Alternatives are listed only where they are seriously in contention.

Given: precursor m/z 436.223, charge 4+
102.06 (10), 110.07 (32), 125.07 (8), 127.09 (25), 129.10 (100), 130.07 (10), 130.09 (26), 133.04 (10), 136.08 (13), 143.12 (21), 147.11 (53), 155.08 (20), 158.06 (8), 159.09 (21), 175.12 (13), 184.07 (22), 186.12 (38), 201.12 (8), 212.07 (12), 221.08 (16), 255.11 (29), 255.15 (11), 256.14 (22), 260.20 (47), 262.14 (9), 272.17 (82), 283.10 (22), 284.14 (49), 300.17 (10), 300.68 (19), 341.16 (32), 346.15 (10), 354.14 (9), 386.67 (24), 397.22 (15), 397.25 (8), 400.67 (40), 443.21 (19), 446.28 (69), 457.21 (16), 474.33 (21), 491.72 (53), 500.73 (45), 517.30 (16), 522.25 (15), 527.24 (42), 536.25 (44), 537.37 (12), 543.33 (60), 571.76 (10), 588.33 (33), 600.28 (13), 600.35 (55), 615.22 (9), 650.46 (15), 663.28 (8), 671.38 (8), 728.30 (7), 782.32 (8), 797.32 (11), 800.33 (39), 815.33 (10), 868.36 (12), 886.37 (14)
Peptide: GKC[Carbamidomethyl]TTDHISAAGPWLK
Estimated probability: 99%
Lower-ranked matches: none close
Mods: carbamidomethylation on C3
Monoisotopic mass: 1740.8617 Da
Explained intensity: 73%
Cleavages seen: 12 of 15
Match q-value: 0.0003
From protein: Aconitate hydratase, mitochondrial (ACO2, Q99798)
Taxon: Homo sapiens
Residues the ladder does not order: G1-K2, T4-D6
Interpreted peaks:
102.06 10 n/a
110.07 32 immonium H
125.07 8 n/a
127.09 25 internal-GP-CO
129.10 100 y_1-H2O
130.07 10 n/a
130.09 26 y_1-NH3
133.04 10 immonium C(cam)
136.08 13 n/a
143.12 21 n/a
147.11 53 y_1
155.08 20 internal-GP
158.06 8 n/a
159.09 21 immonium W
175.12 13 n/a
184.07 22 n/a
186.12 38 b_2
201.12 8 internal-IS
212.07 12 n/a
221.08 16 n/a
255.11 29 n/a
255.15 11 n/a
256.14 22 internal-PW-CO
260.20 47 y_2
262.14 9 n/a
272.17 82 y_4^2+
283.10 22 n/a
284.14 49 internal-PW
300.17 10 internal-WL
300.68 19 y_5^2+
341.16 32 internal-GPW
346.15 10 b_3
354.14 9 internal-TDH
386.67 24 n/a
397.22 15 internal-PWL
397.25 8 n/a
400.67 40 b_7^2+
443.21 19 n/a
446.28 69 y_3
457.21 16 b_8^2+
474.33 21 n/a
491.72 53 b_9-H2O^2+
500.73 45 b_9^2+
517.30 16 n/a
522.25 15 n/a
527.24 42 b_10-H2O^2+
536.25 44 b_10^2+
537.37 12 n/a
543.33 60 y_4
571.76 10 b_11^2+
588.33 33 n/a
600.28 13 b_12^2+
600.35 55 y_5
615.22 9 n/a
650.46 15 n/a
663.28 8 b_6
671.38 8 y_6
728.30 7 n/a
782.32 8 b_7-H2O
797.32 11 n/a
800.33 39 b_7
815.33 10 n/a
868.36 12 n/a
886.37 14 n/a

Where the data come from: The sample originates from Homo sapiens. Recorded for this sample: material: right atrium biopsy; clinical group: mitral valve regurgitation; fraction: 10. Proteolysis: trypsin. The measurements used Q Exactive as the mass spectrometer and HCD for fragmentation.